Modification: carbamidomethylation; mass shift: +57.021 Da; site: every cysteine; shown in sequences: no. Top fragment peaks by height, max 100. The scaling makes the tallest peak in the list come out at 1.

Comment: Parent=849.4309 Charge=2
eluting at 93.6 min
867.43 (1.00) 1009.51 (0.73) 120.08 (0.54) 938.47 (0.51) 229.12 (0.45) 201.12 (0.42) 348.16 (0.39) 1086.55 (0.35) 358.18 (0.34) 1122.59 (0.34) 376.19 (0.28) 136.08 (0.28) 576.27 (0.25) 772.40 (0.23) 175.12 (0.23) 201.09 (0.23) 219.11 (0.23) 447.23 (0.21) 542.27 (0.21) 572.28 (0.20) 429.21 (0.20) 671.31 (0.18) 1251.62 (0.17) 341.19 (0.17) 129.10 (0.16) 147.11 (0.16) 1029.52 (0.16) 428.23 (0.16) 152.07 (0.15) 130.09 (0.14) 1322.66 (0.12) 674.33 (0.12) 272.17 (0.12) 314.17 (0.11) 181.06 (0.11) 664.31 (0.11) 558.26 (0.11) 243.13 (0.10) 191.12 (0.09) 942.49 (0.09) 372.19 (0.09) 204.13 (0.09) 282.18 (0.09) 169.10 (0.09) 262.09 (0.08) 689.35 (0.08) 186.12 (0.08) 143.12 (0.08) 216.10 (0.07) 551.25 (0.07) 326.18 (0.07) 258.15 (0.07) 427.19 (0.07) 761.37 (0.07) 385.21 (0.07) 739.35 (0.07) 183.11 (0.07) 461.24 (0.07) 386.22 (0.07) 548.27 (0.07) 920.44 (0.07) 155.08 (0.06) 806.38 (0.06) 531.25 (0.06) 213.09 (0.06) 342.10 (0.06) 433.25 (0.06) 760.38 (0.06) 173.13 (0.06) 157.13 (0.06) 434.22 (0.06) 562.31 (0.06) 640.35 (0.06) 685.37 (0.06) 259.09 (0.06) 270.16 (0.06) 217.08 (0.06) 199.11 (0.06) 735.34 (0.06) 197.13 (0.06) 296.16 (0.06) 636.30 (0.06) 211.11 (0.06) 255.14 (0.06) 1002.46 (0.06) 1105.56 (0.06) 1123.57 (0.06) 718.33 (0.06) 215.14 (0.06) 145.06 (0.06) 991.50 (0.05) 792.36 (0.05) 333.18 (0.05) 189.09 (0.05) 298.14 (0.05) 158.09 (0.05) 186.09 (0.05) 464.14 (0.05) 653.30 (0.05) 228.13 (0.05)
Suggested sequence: EVFAEIAAPVENSHGK [near certain, 99%]
Calculated monoisotopic mass: 1696.8420 Da | Intensity explained: 65% | Bond coverage: 13 of 15 | From protein: L-lactate dehydrogenase (ldh-1, Q27888) | Residues: 7-22 | Neutral mass: 1696.847 Da | Order not fixed by the main ion series: E1-V2, P9-V10
Fragment annotation: 867.43 -> y8; 1009.51 -> y10; 120.08 -> imm F; 938.47 -> y9; 229.12 -> b2; 201.12 -> a2; 348.16 -> int FAE; 358.18 -> b3-H2O; 1122.59 -> y11; 376.19 -> b3; 576.27 -> b5; 201.09 -> int AE; 219.11 -> int FA; 447.23 -> b4; 542.27 -> y5; 429.21 -> b4-H2O; 671.31 -> y6; 1251.62 -> y12; 341.19 -> y3; 129.10 -> y1-H2O; 147.11 -> y1; 428.23 -> y4; 130.09 -> y1-NH3; 1322.66 -> y13; 314.17 -> int AEI; 558.26 -> b5-H2O; 243.13 -> int EI; 191.12 -> int FA-CO; 204.13 -> y2; 169.10 -> int AP; 689.35 -> b6; 186.12 -> y2-H2O; 385.21 -> int AEIA; 739.35 -> b14-NH3 2+; 461.24 -> int FAEI; 548.27 -> a5; 760.38 -> b7; 434.22 -> y8 2+; 197.13 -> int PV; 296.16 -> int AEI-H2O; 211.11 -> b2-H2O; 1105.56 -> y11-NH3; 215.14 -> int EI-CO; 991.50 -> y10-H2O; 653.30 -> y6-H2O

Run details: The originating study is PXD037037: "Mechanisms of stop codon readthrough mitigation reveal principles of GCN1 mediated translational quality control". Species in the dataset: Caenorhabditis elegans and Homo sapiens. The protease here was trypsin. Instrument: Q Exactive HF; fragmentation: HCD.